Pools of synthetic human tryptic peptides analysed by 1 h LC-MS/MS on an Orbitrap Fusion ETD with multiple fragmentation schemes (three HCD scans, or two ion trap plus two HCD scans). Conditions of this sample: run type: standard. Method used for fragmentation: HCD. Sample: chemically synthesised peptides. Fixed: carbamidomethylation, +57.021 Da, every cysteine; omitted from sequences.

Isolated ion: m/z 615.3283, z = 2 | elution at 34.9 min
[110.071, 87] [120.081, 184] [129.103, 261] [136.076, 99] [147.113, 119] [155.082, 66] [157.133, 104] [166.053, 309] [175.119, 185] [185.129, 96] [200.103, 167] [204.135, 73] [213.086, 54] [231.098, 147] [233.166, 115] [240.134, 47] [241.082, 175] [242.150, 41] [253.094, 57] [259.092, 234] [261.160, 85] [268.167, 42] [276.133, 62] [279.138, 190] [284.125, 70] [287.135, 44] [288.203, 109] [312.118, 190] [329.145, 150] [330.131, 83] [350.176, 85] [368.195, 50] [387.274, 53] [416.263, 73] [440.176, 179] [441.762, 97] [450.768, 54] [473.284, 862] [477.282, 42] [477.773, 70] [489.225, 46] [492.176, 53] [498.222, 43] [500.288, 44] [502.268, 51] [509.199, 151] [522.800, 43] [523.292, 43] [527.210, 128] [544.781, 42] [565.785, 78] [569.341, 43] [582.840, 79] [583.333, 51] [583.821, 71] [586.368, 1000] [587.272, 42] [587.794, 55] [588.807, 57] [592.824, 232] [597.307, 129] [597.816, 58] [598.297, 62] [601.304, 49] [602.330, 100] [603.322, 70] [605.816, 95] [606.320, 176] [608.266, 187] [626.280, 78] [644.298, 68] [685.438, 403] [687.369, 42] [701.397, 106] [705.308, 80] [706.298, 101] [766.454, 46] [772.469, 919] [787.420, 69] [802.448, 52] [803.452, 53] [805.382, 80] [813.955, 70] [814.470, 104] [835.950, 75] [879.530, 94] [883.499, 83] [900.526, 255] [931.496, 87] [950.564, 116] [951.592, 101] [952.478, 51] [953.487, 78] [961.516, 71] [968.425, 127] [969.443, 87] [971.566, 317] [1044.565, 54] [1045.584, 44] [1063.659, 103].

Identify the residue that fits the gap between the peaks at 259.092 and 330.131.
The gap comes to 71.039. The residue that fits is alanine (A), residue mass 71.037.

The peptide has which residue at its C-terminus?
Arginine, R.

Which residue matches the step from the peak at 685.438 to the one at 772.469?
Taking the difference yields 87.031, in agreement with serine (S), residue mass 87.032.

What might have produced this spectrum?
EEAQSVLGQLR
Confidence: near certain, 99%

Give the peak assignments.
mz,ion
175.119,y1
200.103,internal-AQ
231.098,a2
241.082,b2-H2O
242.150,internal-QL
259.092,b2
287.135,internal-AQS
288.203,y2
312.118,b3-H2O
329.145,internal-EAQ
330.131,b3
416.263,y3
440.176,b4-H2O
441.762,y8-H2O^2
450.768,y8^2
473.284,y4
477.282,y9-H2O^2
477.773,y9-NH3^2
527.210,b5-H2O
569.341,y5-NH3
586.368,y5
606.320,prec-H2O^2
626.280,b6-H2O
685.438,y6
772.469,y7
883.499,y8-NH3
900.526,y8
971.566,y9

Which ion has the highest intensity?
For m/z 586.368, the assignment is y5: the last 5 residues (LGQLR), charge 1+.

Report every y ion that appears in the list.
y1, y2, y3, y4, y5, y6, y7, y8 and y9.